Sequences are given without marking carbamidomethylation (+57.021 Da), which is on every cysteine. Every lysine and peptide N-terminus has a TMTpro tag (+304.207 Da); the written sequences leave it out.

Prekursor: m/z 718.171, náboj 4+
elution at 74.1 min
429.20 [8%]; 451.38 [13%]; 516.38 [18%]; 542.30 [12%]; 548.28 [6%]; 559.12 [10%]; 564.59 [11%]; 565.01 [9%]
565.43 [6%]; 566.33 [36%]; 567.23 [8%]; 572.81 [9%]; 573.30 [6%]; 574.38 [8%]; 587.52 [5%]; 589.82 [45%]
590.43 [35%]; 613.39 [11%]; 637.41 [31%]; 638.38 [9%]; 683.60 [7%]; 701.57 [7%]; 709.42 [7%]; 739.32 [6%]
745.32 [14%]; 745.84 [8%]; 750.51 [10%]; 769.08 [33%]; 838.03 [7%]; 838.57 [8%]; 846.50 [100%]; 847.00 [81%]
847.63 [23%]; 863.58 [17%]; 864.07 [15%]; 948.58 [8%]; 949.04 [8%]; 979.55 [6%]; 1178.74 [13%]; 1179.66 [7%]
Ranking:
1. VGITNGQGLDKPPAYLADK - confident, 99%
Monoisotopic mass: 2868.6531 Da; Matched intensity: 50%; Bonds covered: 9 of 18; Taxon: Streptomyces formicae; Precursor neutral mass: 2868.655 Da; Residues whose order the peaks leave open: V1-I3, T4-Q7, D10-K11, P12-Y15
Matched peaks: 846.50 (b_6 or b_11^2+); 589.82 (y_8^2+); 566.33 (y_2); 637.41 (y_3); 516.38 (b_8^2+); 863.58 (y_10^2+); 1178.74 (y_8); 451.38 (y_1); 750.51 (y_4); 638.38 (y_3 isotope); 572.81 (b_9^2+); 949.04 (y_12^2+); 574.38 (b_3); 567.23 (y_2 isotope); 1179.66 (y_8 isotope); 548.28 (y_2-18)

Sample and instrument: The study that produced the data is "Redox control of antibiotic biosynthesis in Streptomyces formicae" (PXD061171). The sample derives from Streptomyces formicae. Recorded for this sample: material: whole-cell biomass; medium: SFM agar; time: 5 days growth. Digestion enzyme: trypsin. Instrument: Orbitrap Eclipse (fragmentation by CID). The fragment scans are low resolution (about ±0.5 m/z).